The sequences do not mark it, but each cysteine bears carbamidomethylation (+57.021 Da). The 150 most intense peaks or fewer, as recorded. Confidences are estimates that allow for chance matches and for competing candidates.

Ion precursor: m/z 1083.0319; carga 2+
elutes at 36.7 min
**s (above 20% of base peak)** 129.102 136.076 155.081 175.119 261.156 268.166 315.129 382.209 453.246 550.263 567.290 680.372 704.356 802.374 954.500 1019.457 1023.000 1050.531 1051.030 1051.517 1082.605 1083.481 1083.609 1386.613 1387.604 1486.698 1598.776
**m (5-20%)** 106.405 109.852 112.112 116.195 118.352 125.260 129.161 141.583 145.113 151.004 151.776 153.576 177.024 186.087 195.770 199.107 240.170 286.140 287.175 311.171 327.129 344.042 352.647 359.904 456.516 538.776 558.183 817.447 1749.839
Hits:
  (+26.02)-AGINANLVDSDDHIESNINK: 0.90
Modifications: an acetaldehyde adduct on the N-terminus
Calculated mass: 2164.0396 Da
Precursor error: +4.4 ppm
Bonds covered: 11 of 19
Protein: Elongation factor Ts (tsf, A0A2A6EEM9)
Protein positions: 226-245
Taxon: Prevotella intermedia
Observed mass: 2164.049 Da
Order taken from the database: A1-G2, D9-D12, E15-I18, N19-K20
Ion assignments:
* 129.10 = y(1)-H2O
* 155.08 = b(2)
* 186.09 = int NA
* 240.17 = a(3)
* 261.16 = y(2)
* 268.17 = b(3)
* 382.21 = b(4)
* 453.25 = b(5)
* 550.26 = b(6)-NH3
* 567.29 = b(6)
* 680.37 = b(7)
* 704.36 = y(6)
* 817.45 = y(7)
* 954.50 = y(8)
* 1051.52 = y(9)-H2O
* 1386.61 = y(12)
* 1598.78 = y(14)

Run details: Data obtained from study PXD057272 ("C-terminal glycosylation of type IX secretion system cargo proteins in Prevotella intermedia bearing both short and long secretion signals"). Species sampled: Prevotella intermedia ATCC 25611 = DSM 20706. The study characterises C-terminal glycosylation and signal cleavage of type IX secretion system cargo proteins in Prevotella intermedia, which carry short or long C-terminal signal domains. Membrane and outer membrane vesicle fractions were partially deglycosylated, separated by SDS-PAGE into gel segments and analysed by LC-MS/MS; culture fluid proteins below 10 kDa were analysed to locate cleavage sites. Experimental condition: strain: ATCC 25611; medium: brain-heart infusion and tryptic soy broth with hemin, vitamin K and cysteine; time: 24 h growth. The protein sample was treated with trypsin for digestion. Acquisition was done on Orbitrap Fusion Lumos.